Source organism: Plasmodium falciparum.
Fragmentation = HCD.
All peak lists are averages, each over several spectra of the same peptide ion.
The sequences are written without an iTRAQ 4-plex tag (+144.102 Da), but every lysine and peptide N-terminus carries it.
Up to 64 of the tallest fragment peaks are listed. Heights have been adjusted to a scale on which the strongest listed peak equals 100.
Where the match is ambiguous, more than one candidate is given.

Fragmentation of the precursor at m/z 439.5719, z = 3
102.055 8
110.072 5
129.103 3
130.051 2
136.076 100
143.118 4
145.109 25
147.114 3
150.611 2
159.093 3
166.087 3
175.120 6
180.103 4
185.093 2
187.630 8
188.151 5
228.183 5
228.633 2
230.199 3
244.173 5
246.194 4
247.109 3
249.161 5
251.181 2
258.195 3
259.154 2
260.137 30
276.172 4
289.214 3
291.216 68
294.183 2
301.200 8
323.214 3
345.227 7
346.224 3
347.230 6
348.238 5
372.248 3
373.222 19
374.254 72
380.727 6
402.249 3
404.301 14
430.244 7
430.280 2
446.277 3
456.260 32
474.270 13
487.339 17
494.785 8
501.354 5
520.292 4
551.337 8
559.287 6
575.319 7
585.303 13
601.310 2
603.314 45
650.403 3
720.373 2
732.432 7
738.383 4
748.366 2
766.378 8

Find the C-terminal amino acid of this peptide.
K, lysine.

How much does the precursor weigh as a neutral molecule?
Take the m/z, subtract 1.00728, multiply what remains by 3, and you get 1315.694 Da.

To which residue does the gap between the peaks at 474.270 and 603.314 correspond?
gap=129.044; residue=glutamate (E); residue mass=129.043

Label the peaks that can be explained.
102.055,E immonium
136.076,Y immonium
145.109,tag ion
244.173,y3-CH4SO++
260.137,b1
276.172,y3++
291.216,y1
345.227,a2
346.224,a2 iso1
373.222,b2
374.254,y2-CH4SO
446.277,a3
456.260,b3-H2O
474.270,b3
487.339,y3-CH4SO
520.292,y7-H2O++
551.337,y3
575.319,a4
585.303,b4-H2O
603.314,b4
650.403,y4-CH4SO
738.383,a5
748.366,b5-H2O
766.378,b5

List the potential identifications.
DLTEYLM[Oxidation]K (confidence 98%)

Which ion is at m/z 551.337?
The peak at m/z 551.337 is assigned to y3, which represents the last 3 residues (LMK), charge 1+.

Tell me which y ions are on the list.
y1 and y3.